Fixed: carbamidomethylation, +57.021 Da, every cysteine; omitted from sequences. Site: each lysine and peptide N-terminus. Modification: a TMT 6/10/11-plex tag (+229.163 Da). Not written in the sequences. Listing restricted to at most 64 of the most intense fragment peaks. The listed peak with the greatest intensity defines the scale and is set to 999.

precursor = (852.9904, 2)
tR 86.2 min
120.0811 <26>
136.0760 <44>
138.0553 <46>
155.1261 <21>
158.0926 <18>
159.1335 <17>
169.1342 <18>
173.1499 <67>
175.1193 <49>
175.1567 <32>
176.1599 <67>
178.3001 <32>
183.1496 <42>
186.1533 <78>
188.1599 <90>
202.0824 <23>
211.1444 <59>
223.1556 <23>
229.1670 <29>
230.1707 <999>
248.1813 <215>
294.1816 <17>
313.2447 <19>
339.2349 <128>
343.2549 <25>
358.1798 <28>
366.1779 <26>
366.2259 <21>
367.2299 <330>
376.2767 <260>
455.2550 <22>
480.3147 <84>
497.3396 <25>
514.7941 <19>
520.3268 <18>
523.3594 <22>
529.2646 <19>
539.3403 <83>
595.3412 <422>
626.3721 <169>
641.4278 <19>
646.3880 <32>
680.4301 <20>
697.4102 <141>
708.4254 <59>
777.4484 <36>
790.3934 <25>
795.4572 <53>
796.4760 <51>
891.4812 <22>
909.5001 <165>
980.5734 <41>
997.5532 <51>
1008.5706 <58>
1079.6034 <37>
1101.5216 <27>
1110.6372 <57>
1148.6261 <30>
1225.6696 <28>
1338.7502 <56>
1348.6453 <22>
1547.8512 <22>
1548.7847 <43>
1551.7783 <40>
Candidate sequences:
* HLDLSNVASYK - 99%
Elemental formula: C71[13C]8H127N17[15N]2O22 | Theoretical neutral mass: 1703.9612 Da | Intensity explained: 71% | Cleavages seen: 10 of 10 | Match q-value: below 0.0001
Annotation:
230.1707,whole tag
595.3412,b(3)
367.2299,b(1)
376.2767,y(1)
626.3721,y(3)
909.5001,b(6)
697.4102,y(4)
339.2349,a(1)
480.3147,b(2)
539.3403,y(2)
708.4254,b(4)
1008.5706,b(7)
1110.6372,y(8)
1338.7502,y(10)
795.4572,b(5)
997.5532,y(7)
796.4760,y(5)
136.0760,immonium Y
980.5734,a(7)
1079.6034,b(8)
777.4484,b(5)-18
1148.6261,b(9)-18
1225.6696,y(9)
202.0824,int SN
455.2550,b(6)^2
680.4301,a(4)

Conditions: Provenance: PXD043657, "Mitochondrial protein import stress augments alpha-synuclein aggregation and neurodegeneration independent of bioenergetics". The sample was obtained from Mus musculus. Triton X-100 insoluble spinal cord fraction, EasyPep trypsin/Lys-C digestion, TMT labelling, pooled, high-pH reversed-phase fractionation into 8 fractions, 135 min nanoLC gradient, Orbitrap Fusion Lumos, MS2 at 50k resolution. Sample details: material: spinal cord, Triton X-100 insoluble fraction; extract: 0.5% Triton X-100 insoluble fraction. Digestion: trypsin. The mass spectrometer used for acquisition was Orbitrap Fusion Lumos.